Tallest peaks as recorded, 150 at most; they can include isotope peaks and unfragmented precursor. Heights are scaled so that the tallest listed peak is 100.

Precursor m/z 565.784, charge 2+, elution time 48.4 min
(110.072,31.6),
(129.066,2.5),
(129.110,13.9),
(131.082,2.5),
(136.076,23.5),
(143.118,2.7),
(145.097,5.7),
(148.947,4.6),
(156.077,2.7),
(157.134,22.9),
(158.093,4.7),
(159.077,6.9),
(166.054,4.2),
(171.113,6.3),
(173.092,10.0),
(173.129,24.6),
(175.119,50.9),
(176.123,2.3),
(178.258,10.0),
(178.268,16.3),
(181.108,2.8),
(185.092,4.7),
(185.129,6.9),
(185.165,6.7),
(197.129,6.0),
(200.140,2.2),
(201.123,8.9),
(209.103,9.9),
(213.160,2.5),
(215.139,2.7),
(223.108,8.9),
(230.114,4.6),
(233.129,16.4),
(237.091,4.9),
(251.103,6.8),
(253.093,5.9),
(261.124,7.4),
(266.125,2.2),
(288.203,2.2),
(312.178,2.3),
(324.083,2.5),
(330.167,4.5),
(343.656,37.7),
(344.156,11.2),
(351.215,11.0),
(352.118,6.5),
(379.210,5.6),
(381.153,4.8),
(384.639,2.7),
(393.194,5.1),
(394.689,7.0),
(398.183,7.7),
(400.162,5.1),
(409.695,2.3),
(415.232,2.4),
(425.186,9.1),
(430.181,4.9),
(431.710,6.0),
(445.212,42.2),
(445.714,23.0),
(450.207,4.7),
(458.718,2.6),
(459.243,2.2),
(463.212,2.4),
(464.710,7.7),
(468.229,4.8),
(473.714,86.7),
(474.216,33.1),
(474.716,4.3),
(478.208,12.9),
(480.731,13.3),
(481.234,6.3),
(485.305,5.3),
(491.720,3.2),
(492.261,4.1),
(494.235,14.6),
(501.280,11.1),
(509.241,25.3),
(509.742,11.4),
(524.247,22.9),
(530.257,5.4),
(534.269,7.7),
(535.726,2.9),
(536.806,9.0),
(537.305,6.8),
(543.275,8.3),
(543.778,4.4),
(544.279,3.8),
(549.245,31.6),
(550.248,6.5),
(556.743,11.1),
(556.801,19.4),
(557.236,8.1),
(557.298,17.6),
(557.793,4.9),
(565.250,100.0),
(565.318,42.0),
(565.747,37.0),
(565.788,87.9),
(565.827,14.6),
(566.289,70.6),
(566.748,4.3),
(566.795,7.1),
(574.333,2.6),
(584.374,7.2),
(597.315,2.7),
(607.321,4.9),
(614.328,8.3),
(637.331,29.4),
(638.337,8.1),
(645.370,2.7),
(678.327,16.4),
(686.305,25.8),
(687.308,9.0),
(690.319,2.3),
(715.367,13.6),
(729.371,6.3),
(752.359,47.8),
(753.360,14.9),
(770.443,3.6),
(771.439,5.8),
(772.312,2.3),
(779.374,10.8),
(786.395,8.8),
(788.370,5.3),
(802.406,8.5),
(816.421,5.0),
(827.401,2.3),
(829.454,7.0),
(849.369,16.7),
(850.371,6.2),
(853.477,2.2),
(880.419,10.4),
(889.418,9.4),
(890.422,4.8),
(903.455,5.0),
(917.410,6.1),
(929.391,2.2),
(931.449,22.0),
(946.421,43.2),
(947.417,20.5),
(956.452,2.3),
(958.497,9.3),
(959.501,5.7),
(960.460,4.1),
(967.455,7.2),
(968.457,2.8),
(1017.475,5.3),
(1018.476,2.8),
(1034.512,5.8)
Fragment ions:
175.119 y1 +R
524.247 y4 +GYE
637.331 y5 +I
752.359 y6 +D
889.418 y7 +H
445.212 y7^2+
960.460 y8 +A
480.731 y8^2+
1017.475 y9 +G
509.241 y9^2+
171.113 b2 +LG
379.210 b4 +AH
494.235 b5 +D
607.321 b6 +I
827.401 b8 +GY
956.452 b9 +E
158.093 y1-17
143.118 a2
351.215 a4
565.788 precursor^2+
266.125 int GAH
381.153 int GAHD
110.072 imm H
136.076 imm Y
176.123 y1 isotope
445.714 y7^2+ isotope
481.234 y8^2+ isotope
509.742 y9^2+ isotope
566.289 precursor^2+ isotope
566.795 precursor^2+ 2nd isotope
638.337 y5 isotope
753.360 y6 isotope
890.422 y7 isotope
1018.476 y9 isotope
Top hit: LGAHDIGYER (almost certain, 99%)
Mods: none
Elemental formula: C49H75N15O16
Monoisotopic mass: 1129.5516 Da
Explained intensity: 33%
Source protein: Hypothetical conserved protein (RHE_CH01626, Q2K9R1)
Location: 171-180
Organism: Rhizobium etli
Measured neutral mass: 1129.553 Da
Looks chimeric with: ALPYHAGMDR, 2+, precursor 565.78. Ions: b2 185.129, y4 478.208, y5 549.245, y6 686.305, y7 849.369, y8 946.421

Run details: Species of origin: Rhizobium etli CFN 42. Sample details: strain: CFN42; material: free-living cells; setting: free-living culture; time: 6 h growth; medium: minimal medium with ammonium chloride and succinate. Peptides were produced with trypsin as the protease. Spectra from LTQ, fragmentation method HCD.